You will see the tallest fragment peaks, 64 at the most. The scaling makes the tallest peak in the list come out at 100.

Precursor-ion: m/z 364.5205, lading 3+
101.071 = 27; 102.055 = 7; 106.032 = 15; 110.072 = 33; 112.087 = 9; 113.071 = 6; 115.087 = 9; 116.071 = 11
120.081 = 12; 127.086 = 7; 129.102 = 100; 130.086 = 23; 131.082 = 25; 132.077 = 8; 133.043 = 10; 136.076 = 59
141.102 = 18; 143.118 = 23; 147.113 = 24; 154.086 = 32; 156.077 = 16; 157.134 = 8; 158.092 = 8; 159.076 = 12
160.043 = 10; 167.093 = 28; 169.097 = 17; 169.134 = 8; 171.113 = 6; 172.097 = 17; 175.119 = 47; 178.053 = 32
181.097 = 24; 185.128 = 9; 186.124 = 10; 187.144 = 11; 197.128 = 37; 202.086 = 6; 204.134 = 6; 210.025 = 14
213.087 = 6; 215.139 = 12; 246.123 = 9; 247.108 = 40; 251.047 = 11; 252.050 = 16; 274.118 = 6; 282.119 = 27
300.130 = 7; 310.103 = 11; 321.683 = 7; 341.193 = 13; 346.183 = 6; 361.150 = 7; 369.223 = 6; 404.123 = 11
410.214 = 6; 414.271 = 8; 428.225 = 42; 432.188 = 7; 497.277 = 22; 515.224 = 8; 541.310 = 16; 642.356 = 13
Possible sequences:
1. QYSATISH[Carbamidomethyl]K (moderate)
Observed mass: 1090.540 Da
Identified fragments: {"a1": 101.071, "Imm-H": 110.072, "y1-H2O": 129.102, "y1-NH3": 130.086, "Imm-Y": 136.076, "y1": 147.113, "b2-H2O": 274.118, "y5++": 321.683, "y2": 341.193, "b3-H2O": 361.150, "y3-H2O": 410.214, "y3": 428.225, "b4-H2O": 432.188, "y4": 541.310, "y5": 642.356}

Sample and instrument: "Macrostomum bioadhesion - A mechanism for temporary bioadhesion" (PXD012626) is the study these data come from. Taxon: Macrostomum lignano. Sample conditions: strain: DV1; material: adhesive footprints. Protein digestion was performed with trypsin. Acquisition: HCD on Q Exactive.